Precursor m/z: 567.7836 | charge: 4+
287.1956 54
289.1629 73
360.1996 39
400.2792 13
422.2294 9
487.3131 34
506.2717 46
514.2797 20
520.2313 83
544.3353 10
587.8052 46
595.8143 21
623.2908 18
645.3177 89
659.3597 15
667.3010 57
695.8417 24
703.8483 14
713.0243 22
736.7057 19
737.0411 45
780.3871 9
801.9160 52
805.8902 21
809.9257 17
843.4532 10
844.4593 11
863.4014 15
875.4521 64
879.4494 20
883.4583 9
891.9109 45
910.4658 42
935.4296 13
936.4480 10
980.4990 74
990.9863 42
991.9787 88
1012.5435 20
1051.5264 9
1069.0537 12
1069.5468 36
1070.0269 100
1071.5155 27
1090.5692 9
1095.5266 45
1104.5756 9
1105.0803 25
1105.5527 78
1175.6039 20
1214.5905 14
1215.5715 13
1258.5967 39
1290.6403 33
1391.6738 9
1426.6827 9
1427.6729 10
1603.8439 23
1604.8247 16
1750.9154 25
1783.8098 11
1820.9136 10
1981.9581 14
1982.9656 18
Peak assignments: 1070.0269 [c19²⁺], 645.3177 [z12²⁺], 991.9787 [c18²⁺], 520.2313 [c4], 980.4990 [c8], 289.1629 [c2], 875.4521 [z16²⁺], 667.3010 [c5], 287.1956 [z2], 801.9160 [z15²⁺], 506.2717 [z10²⁺], 587.8052 [z11²⁺], 1095.5266 [c9], 891.9109 [c16²⁺], 990.9863 [z18²⁺], 360.1996 [c3], 1258.5967 [c10], 487.3131 [z4], 1290.6403 [z12+H], 1750.9154 [z16+H], 695.8417 [z13²⁺], 1603.8439 [z15+H], 713.0243 [z19³⁺], 805.8902 [c14²⁺], 1012.5435 [z10+H], 1175.6039 [z11+H], 879.4494 [c7], 659.3597 [z6], 863.4014 [c15²⁺], 400.2792 [z3], 935.4296 [c17²⁺], 844.4593 [z8+H], 843.4532 [z8], 544.3353 [z5], 1426.6827 [c12], 780.3871 [c6], 422.2294 [z8²⁺]
Interpretation: DRAC[Carbamidomethyl]FLVTDYAPSPDGSIRK, firm
PTMs: carbamidomethylation on C4
Calculated mass: 2267.1005 Da
Error: +2.1 ppm
Intensity explained: 72%
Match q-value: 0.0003
Protein match: Voltage-gated potassium channel KCNC3 (Kcnc3, Q63959)
Protein positions: 705-724
Neutral mass: 2267.105 Da

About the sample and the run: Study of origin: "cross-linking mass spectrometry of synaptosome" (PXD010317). The sample originates from Mus musculus. Experimental condition: run type: fraction series; strain: C57BL/6; material: cerebellum; extract: synaptosome fraction; treatment: DSSO cross-linking; fraction: SCX fraction 18. The protease used was trypsin. Spectra were acquired by ETD fragmentation; the instrument was LTQ Orbitrap Elite.